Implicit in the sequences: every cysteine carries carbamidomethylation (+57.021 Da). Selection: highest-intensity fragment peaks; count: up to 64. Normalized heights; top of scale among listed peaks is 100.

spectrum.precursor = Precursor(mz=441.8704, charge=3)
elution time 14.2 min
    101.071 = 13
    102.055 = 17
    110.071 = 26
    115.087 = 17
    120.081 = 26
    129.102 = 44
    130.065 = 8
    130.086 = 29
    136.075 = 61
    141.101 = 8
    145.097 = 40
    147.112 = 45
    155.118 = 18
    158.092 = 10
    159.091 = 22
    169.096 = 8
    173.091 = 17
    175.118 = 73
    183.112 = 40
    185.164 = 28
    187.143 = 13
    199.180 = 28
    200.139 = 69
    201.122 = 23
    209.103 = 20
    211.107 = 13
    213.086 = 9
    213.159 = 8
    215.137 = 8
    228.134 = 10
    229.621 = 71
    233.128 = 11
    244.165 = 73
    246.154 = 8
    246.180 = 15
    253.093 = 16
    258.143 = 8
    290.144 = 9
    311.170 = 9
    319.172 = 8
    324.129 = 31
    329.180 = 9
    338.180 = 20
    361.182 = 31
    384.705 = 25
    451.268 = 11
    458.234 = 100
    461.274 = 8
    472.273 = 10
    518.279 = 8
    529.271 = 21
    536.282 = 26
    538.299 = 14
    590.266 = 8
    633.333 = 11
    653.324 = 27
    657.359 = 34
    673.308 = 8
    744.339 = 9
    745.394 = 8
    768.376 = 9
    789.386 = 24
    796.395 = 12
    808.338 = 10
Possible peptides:
#1 TAETLAM(+15.99)DYHR | 0.90
Modifications: oxidation on M7
Calculated mass: 1322.5925 Da
Mass error: -2.4 ppm
Intensity explained: 19%
Bond coverage: 4 of 10
Observed mass: 1322.589 Da
Residues whose order the peaks leave open: T1-A2, E3-L5, A6-M7, D8-H10
Fragment matches:
102.055 E immonium
110.071 H immonium
136.075 Y immonium
145.097 a2
158.092 y1-NH3
173.091 b2
175.118 y1
590.266 y4
673.308 y5-CH4SO
744.339 y6-CH4SO
808.338 y6

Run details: The sample material stems from Arabidopsis thaliana. The sample: material: anthers; time: flower stage 12-15; genotype: QQS overexpression (35S:QQS-GFP); extract: anti-GFP immunoprecipitation. The digesting enzyme was trypsin. Spectra were recorded on LTQ using HCD fragmentation.